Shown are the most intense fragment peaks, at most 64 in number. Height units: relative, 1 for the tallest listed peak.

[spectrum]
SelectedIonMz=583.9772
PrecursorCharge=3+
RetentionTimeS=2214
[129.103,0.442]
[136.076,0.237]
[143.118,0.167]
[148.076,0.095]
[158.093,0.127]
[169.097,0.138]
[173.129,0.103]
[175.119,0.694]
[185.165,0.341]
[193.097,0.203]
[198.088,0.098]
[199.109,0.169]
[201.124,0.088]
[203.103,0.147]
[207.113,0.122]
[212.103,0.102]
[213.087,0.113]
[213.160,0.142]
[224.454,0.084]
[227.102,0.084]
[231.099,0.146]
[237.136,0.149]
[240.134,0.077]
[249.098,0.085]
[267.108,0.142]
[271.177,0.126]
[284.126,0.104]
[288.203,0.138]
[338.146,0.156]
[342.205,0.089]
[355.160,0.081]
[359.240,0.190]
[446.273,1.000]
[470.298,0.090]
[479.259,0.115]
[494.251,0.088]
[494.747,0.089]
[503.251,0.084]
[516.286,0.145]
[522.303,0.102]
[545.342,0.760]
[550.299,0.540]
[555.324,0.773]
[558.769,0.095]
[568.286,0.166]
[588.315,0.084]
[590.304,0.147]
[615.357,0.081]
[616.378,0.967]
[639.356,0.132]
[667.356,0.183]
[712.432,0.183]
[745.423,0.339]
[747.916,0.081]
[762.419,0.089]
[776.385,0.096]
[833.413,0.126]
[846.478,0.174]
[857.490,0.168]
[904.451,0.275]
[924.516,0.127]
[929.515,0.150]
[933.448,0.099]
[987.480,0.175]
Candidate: VIEHAPEGATEAVSALR (99%)
PTMs: none
Formula: C75H124N22O26
Precursor error: +2.3 ppm
Cleavages seen: 14 of 16
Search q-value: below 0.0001
Order not shown by the fragments: V1-I2, P6-E7
Fragment annotation: y1-NH3 = 158.093 | int. AP = 169.097 | y1 = 175.119 | a2 = 185.165 | int. PE-CO = 199.109 | int. TE-CO = 203.103 | int. TE-H2O = 213.087 | b2 = 213.160 | int. PE = 227.102 | int. TE = 231.099 | b4++ = 240.134 | int. EH-H2O = 249.098 | int. EH = 267.108 | y2-NH3 = 271.177 | int. PEG = 284.126 | y2 = 288.203 | int. EHA = 338.146 | b3 = 342.205 | int. APEG = 355.160 | y3 = 359.240 | y4 = 446.273 | b4 = 479.259 | b10-H2O++ = 494.251 | b10++ = 503.251 | a5 = 522.303 | y5 = 545.342 | b5 = 550.299 | b11-H2O++ = 558.769 | y6 = 616.378 | y7 = 745.423 | b7 = 776.385 | b8 = 833.413 | y8 = 846.478 | b9 = 904.451 | b10-H2O = 987.480

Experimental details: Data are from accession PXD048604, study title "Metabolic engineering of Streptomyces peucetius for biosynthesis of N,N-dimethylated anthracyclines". The analysed material came from Streptomyces peucetius subsp. caesius. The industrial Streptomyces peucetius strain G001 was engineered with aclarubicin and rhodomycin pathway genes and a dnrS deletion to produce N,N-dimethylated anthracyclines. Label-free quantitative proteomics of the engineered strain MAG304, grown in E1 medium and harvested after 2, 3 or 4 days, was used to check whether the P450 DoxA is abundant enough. The digest was prepared with trypsin. The peptide ions were fragmented by HCD; the mass spectrometer was Q Exactive HF.